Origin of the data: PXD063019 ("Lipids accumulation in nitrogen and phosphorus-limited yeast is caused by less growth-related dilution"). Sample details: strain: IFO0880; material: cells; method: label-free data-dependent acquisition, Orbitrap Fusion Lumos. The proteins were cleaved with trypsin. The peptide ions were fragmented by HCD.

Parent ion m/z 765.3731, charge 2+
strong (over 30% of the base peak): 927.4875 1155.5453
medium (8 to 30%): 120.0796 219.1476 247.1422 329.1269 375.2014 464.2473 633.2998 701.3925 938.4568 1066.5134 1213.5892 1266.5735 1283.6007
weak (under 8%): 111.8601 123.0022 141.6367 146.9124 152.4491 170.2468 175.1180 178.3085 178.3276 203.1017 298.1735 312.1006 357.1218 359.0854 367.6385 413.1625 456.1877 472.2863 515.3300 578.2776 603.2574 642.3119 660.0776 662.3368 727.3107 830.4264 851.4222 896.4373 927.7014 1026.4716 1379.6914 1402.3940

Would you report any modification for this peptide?
Yes. Modification list: N-ethylmaleimide on C4.

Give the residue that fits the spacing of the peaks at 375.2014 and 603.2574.
The gap is 228.0560, which matches cysteine (C) with N-ethylmaleimide, residue mass 228.0569.

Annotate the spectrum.
ion	m/z
y1	175.1180
y4	515.3300
y6	701.3925
y7	830.4264
y8	927.4875
y8^2+	464.2473
y9	1155.5453
y9^2+	578.2776
y10	1283.6007
b2	247.1422
b3	375.2014
b4	603.2574
y10-17	1266.5735
y10-18^2+	633.2998
a2	219.1476
int. QC(nem)-28	329.1269
int. QC(nem)	357.1218
int. PEGE	413.1625
int. VQC(nem)	456.1877
imm. F	120.0796

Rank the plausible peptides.
FVQC(nem)PEGELQVR
Match probability: 99%